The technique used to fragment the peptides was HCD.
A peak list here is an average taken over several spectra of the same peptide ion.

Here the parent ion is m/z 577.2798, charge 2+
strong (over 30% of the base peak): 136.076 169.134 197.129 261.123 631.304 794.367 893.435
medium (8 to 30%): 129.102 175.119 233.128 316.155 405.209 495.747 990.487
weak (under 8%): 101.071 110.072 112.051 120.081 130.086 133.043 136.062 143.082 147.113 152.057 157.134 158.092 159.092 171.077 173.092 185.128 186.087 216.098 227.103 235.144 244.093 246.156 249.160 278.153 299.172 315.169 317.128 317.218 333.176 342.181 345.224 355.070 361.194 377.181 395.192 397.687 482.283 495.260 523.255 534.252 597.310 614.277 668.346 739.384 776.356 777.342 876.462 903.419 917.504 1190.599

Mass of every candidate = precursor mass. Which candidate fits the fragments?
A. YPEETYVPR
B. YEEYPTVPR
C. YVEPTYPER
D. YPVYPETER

It is D, YPVYPETER. Matched b and y ions stand at 5 for A, 3 for B, 4 for C and 12 for D.

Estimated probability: 0.99
Fragment assignments:
* 136.076 = imm(Y)
* 158.092 = y1-17
* 169.134 = internal-PV-28
* 175.119 = y1
* 197.129 = internal-PV
* 227.103 = internal-PE
* 233.128 = a2
* 261.123 = b2
* 316.155 = y5^2+
* 342.181 = b3-18
* 397.687 = y6^2+
* 405.209 = y3
* 495.260 = a4
* 495.747 = y8^2+
* 523.255 = b4
* 534.252 = y4
* 614.277 = y5-17
* 631.304 = y5
* 776.356 = y6-18
* 777.342 = y6-17
* 794.367 = y6
* 893.435 = y7
* 990.487 = y8